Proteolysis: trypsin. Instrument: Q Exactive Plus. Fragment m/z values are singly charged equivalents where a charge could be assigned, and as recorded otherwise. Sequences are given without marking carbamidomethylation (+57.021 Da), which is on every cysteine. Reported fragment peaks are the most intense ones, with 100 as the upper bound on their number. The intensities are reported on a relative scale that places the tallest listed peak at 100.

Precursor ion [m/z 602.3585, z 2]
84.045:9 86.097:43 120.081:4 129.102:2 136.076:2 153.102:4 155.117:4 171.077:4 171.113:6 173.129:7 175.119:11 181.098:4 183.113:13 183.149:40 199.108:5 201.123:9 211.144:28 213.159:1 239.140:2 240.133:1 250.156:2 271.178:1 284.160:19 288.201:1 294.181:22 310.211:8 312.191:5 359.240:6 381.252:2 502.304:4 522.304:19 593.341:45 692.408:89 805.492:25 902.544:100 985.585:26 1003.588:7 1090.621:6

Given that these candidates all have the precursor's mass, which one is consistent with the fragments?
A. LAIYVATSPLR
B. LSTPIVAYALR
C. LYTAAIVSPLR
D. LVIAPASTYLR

It's B: LSTPIVAYALR.

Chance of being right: 0.99
Ions assigned:
902.544: y8
692.408: y6
593.341: y5
86.097: Imm-L/I
183.149: int(PI-CO)
211.144: int(PI)
985.585: y9-H2O
805.492: y7
294.181: int(TPI-H2O)
284.160: b3-H2O
522.304: y4
183.113: b2-H2O
175.119: y1
201.123: b2
310.211: int(PIV)
1003.588: y9
173.129: a2
1090.621: y10
359.240: y3
171.113: int(VA)
199.108: int(TP)
312.191: int(TPI)
502.304: y9^2
181.098: int(TP-H2O)
381.252: int(PIVA)
136.076: Imm-Y
271.178: y2-NH3
213.159: int(IV)
288.201: y2